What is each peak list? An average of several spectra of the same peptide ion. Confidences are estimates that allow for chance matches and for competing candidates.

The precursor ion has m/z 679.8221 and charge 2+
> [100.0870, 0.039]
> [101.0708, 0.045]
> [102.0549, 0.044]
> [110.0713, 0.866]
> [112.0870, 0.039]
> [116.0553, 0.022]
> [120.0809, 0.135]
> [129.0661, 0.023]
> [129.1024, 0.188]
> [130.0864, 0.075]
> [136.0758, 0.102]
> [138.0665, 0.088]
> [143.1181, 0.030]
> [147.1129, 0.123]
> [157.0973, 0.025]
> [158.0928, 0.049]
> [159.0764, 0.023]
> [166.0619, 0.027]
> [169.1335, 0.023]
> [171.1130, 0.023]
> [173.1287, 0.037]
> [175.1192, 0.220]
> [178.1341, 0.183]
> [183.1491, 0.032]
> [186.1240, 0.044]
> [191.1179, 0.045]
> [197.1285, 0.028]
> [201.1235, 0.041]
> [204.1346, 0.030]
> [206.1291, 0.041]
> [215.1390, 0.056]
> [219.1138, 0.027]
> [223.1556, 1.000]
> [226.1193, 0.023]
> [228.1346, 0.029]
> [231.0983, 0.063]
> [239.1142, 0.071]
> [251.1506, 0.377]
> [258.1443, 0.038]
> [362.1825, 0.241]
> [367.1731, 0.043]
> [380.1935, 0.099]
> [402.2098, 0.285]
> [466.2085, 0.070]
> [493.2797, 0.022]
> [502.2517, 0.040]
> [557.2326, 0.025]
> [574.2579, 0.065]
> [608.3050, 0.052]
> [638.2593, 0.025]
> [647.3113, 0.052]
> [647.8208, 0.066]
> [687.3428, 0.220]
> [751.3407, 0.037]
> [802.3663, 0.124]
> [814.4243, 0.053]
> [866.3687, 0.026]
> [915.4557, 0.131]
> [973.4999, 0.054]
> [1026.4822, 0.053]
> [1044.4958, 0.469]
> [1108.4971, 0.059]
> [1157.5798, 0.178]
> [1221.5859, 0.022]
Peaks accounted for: 175.1192 is y1; 466.2085 is y4; 638.2593 is y6; 751.3407 is y7; 866.3687 is y8; 1108.4971 is y10; 1221.5859 is y11; 251.1506 is b2; 380.1935 is b3; 493.2797 is b4; 608.3050 is b5; 158.0928 is y1-NH3; 367.1731 is y7-H2O^2+; 362.1825 is b3-H2O; 223.1556 is a2; 143.1181 is int LG-CO; 171.1130 is int LG; 102.0549 is immonium E; 110.0713 is immonium H; 112.0870 is immonium R-NH3
Best hit: HIEIDLGDS(ox)GMR - 0.99
Calculated monoisotopic mass: 1357.6296 Da
Matched intensity: 49%
Bonds covered: 8 of 11
Source protein: Sulfite reductase [NADPH] flavoprotein alpha-component (cysJ, P38038)
Organism: Escherichia coli

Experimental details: The sample derives from Escherichia coli. Which fragmentation method? HCD.